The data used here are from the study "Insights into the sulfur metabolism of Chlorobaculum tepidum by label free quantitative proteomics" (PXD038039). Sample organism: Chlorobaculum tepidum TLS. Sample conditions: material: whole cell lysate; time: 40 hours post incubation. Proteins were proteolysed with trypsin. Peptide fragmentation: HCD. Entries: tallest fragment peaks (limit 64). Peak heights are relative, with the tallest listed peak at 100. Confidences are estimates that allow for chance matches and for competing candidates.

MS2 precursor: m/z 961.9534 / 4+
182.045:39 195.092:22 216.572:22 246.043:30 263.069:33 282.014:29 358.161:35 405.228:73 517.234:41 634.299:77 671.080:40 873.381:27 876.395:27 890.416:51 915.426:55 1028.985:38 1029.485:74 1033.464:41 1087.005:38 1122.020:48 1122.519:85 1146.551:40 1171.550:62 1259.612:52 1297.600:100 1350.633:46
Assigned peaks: 263.069 is b_2 | 358.161 is int. LED | 405.228 is y_3 | 517.234 is b_9++ | 634.299 is y_6 | 873.381 is y_8-NH3 | 890.416 is y_8 | 915.426 is y_15++ | 1028.985 is y_17++ | 1029.485 is y_17++ M+1 | 1033.464 is b_9 | 1122.020 is y_19++ | 1122.519 is y_19++ M+1 | 1146.551 is b_10 | 1171.550 is y_20++ | 1297.600 is y_11
Possible peptides:
1) DM(ox)TGQQIKDILEDVADNLFNRDPFYQQGGDMVR, 90%
PTMs: oxidation on M2
Calculated mass: 3843.7832 Da
Matched intensity: 72%
Cleavages seen: 11 of 32
Order taken from the database: D1-M2, T3-D9, L11-D13, A15-D16, N17-L18, F19-D22, P23-Y25, G28-D30, M31-R33